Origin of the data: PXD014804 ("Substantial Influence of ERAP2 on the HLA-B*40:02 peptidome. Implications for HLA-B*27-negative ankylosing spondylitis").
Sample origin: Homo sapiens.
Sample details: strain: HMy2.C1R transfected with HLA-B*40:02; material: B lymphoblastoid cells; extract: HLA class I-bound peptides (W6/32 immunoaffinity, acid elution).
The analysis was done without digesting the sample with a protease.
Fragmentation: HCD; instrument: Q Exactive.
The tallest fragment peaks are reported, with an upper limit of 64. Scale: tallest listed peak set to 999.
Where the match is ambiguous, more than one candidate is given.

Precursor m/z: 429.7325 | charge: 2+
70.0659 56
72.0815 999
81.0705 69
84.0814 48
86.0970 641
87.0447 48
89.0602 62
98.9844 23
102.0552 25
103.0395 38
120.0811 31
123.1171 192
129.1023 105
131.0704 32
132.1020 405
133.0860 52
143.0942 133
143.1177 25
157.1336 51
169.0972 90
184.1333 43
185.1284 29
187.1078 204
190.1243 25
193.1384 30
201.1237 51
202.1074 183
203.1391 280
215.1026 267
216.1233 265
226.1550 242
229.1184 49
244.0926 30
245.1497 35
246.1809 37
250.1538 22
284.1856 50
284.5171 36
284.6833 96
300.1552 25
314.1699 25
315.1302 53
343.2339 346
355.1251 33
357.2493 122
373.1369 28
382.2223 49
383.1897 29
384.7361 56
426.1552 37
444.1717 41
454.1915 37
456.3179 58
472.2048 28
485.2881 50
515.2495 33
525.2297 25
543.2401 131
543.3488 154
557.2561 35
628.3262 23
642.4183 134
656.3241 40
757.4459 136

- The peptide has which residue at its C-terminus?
  L/I, leucine or isoleucine.

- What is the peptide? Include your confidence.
  VEAGDAIAL (0.98)

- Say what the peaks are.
  72.08: immonium V | 86.10: immonium L/I | 102.06: immonium E | 132.10: y1 | 185.13: y2-18 | 201.12: a2 | 203.14: y2 | 229.12: b2 | 244.09: AGD internal | 300.16: b3 | 315.13: AGDA internal | 373.14: EAGD internal | 454.19: b5-18 | 472.20: b5 | 515.25: a6 | 525.23: b6-18 | 543.24: b6 | 628.33: a7 | 656.32: b7

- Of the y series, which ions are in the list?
  y1 and y2.

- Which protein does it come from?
  Small integral membrane protein 30 (SMIM30, A4D0T7), residues 25 to 33.

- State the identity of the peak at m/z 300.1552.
  m/z 300.1552 = b3; the first 3 residues (VEA), charge 1+.

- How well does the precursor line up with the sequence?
  From the calculated m/z, 429.7320, an error of +1.2 ppm follows.